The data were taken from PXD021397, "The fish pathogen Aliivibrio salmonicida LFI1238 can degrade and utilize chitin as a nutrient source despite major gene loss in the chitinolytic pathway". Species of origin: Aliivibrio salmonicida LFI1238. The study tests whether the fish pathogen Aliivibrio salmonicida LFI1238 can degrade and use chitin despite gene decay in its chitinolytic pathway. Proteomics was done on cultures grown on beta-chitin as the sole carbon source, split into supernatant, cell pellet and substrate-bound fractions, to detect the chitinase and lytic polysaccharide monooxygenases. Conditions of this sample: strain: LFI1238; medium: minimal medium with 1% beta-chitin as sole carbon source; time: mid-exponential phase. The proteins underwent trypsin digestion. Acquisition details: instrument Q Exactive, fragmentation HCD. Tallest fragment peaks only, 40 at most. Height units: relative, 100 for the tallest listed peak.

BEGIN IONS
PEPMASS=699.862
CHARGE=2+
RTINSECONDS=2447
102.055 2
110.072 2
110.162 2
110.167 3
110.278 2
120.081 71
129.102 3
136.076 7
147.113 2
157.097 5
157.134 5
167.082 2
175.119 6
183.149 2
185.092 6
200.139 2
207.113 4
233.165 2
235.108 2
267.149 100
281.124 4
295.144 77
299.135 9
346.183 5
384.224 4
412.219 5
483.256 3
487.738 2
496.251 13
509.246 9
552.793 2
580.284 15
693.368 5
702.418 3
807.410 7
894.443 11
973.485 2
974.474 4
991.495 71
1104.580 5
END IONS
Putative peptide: FFIPSNLAYGNR (confident)
Formula: C66H95N17O17
Calculated mass: 1397.7092 Da
Explained intensity: 93%
Bonds covered: 9 of 11
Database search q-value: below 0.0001
Peaks accounted for:
120.081,F immonium
136.076,Y immonium
157.097,PS-CO internal
167.082,PS-H2O internal
175.119,y1
185.092,PS internal
207.113,AY-CO internal
235.108,AY internal
267.149,a2
281.124,PSN-H2O internal
295.144,b2
299.135,PSN internal
346.183,y3
412.219,IPSN internal
483.256,PSNLA internal
487.738,y9-NH3^2
496.251,y9^2
509.246,y4
552.793,y10^2
580.284,y5
693.368,y6
807.410,y7
894.443,y8
973.485,y9-H2O
974.474,y9-NH3
991.495,y9
1104.580,y10